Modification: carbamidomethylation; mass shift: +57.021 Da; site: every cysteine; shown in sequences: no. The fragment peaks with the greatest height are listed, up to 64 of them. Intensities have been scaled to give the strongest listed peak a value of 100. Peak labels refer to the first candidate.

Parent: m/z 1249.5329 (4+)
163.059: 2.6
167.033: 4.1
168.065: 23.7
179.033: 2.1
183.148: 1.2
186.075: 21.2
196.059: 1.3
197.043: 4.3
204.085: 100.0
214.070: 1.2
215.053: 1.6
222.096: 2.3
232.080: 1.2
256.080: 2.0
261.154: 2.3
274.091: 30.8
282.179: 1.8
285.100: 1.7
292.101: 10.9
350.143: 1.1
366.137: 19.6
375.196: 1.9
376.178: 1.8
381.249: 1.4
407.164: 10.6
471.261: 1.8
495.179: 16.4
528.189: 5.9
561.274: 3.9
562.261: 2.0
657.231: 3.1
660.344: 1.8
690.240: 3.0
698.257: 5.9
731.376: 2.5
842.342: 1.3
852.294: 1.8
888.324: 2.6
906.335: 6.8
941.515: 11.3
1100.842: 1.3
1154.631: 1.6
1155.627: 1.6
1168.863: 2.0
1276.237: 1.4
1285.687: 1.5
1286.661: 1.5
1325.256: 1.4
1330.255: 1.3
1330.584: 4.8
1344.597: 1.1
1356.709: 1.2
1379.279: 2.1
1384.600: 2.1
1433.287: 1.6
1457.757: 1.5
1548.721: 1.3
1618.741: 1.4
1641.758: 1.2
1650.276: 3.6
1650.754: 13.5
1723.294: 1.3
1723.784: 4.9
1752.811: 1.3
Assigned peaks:
mz,ion
261.15,y3 +GGK
375.20,y4 +N
561.27,y5 +W
660.34,y6 +V
731.38,y7 +A
941.52,y9 +PI
471.26,y9(2+)
1154.63,y11 +NV
1356.71,y13 +AM
1457.76,y14 +T
285.10,b2 +M[Oxidation]H
906.34,b7
842.34,b7-64
888.32,b7-18
168.07,ox HexNAc-2H2O
186.08,ox HexNAc-H2O
204.09,ox HexNAc
274.09,ox NeuAc-H2O
292.10,ox NeuAc
366.14,ox HexHexNAc
528.19,ox Hex2HexNAc
657.23,ox HexHexNAcNeuAc
1276.24,Y4(3+)
1330.26,Y5(3+)
1548.72,Y0(2+)
1723.29,Y1+Fuc(2+)
282.18,int(PIA)
381.25,int(VPIA)
1155.63,y11 isotope
1330.58,Y5(3+) isotope
1723.78,Y1+Fuc(2+) isotope
Putative peptide: M[Oxidation]HYDQSQPPYYN[Glycan:HexNAc4Hex4Fuc1NeuAc1]VTAMNVPIAVWNGGK selected as M+1
Probability correct: 90%
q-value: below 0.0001 | Observed mass: 4994.102 Da (M+1 peak)

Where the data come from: The protein sample was treated with trypsin for digestion. Fragmentation by HCD.